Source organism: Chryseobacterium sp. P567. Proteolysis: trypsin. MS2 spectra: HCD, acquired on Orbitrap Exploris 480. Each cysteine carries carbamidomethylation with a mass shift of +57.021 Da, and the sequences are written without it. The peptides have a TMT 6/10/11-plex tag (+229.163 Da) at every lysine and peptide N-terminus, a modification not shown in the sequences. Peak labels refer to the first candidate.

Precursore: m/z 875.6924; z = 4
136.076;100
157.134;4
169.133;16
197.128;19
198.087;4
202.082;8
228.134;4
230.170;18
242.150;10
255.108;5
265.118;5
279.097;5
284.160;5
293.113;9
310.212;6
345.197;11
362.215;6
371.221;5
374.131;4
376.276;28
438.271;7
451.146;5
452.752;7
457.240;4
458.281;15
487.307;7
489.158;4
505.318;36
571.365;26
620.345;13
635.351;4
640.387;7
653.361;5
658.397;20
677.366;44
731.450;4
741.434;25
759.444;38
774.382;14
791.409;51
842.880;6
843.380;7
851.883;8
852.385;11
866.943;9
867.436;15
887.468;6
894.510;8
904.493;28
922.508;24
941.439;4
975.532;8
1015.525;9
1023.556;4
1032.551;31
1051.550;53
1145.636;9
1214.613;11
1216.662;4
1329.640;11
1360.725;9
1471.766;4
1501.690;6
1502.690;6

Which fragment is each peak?
376.276 = y1 +K | 505.318 = y2 +E | 620.345 = y3 +D | 677.366 = y4 +G | 791.409 = y5 +N | 904.493 = y6 +L | 452.752 = y6^2+ | 975.532 = y7 +A | 1032.551 = y8 +G | 1145.636 = y9 +L | 1216.662 = y10 +A | 1360.725 = y12 +GS | 345.197 = b1 +D | 458.281 = b2 +L | 571.365 = b3 +L | 658.397 = b4 +S | 759.444 = b5 +T | 922.508 = b6 +Y | 1051.550 = b7 +E | 1214.613 = b8 +Y | 1329.640 = b9 +D | 1501.690 = b11 +GD | 487.307 = y2-H2O | 774.382 = y5-NH3 | 887.468 = y6-NH3 | 1015.525 = y8-NH3 | 1471.766 = y13-NH3 | 640.387 = b4-H2O | 741.434 = b5-H2O | 731.450 = a5 | 894.510 = a6 | 1023.556 = a7 | 169.133 = int(PV-CO) | 197.128 = int(PV) | 202.082 = int(NS) | 228.134 = int(LN) | 242.150 = int(IQ) | 265.118 = int(TY) | 279.097 = int(YD) | 284.160 = int(SPV) | 293.113 = int(YE) | 310.212 = int(PVI) | 374.131 = int(GDNS) | 438.271 = int(PVIQ) | 451.146 = int(YDGD) | 136.076 = Imm-Y | 230.170 = whole tag | 1502.690 = b11 13C

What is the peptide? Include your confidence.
{"DLLSTYEYDGDNSPVIQGSALGALNGDEK": 0.99}

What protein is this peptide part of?
Elongation factor Tu (tuf, A0A0N0ZV85, Chryseobacterium indologenes), residues 156 to 184.